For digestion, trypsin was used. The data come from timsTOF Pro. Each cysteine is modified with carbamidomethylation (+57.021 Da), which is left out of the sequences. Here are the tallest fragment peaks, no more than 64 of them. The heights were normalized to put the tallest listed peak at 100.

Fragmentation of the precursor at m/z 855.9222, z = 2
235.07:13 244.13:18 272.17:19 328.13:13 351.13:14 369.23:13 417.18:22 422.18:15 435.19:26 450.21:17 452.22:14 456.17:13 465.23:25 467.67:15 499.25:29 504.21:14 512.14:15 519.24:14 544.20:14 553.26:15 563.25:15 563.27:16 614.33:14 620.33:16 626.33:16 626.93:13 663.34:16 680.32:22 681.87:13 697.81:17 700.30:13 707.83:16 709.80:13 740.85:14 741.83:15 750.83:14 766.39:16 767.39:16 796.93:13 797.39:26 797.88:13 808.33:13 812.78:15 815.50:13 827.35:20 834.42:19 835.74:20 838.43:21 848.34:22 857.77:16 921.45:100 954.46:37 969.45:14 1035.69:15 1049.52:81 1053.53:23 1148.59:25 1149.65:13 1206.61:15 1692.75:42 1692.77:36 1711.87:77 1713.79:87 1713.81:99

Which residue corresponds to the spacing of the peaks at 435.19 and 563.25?
Difference 128.06, in line with glutamine (Q) (residue mass 128.06).

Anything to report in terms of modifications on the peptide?
Yes. Present: oxidation on M1.

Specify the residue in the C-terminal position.
R, arginine.

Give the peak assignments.
235.07 (b2); 272.17 (y2); 417.18 (b4-H2O); 435.19 (b4); 499.25 (b5-CH4SO); 563.25 (b5); 680.32 (y5); 921.45 (y8); 1049.52 (y9); 1148.59 (y10)

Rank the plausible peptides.
M(+15.99)SSIQVQGALTFCPR (99%)

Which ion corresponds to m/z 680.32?
m/z: 680.32 | Ion: y5 | Description: the last 5 residues (TFCPR), charge 1+

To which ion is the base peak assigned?
Ion y8 is the peak at m/z 921.45: the last 8 residues (GALTFCPR), charge 1+.

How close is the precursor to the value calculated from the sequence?
Expected m/z 855.9187; deviation +4.1 ppm.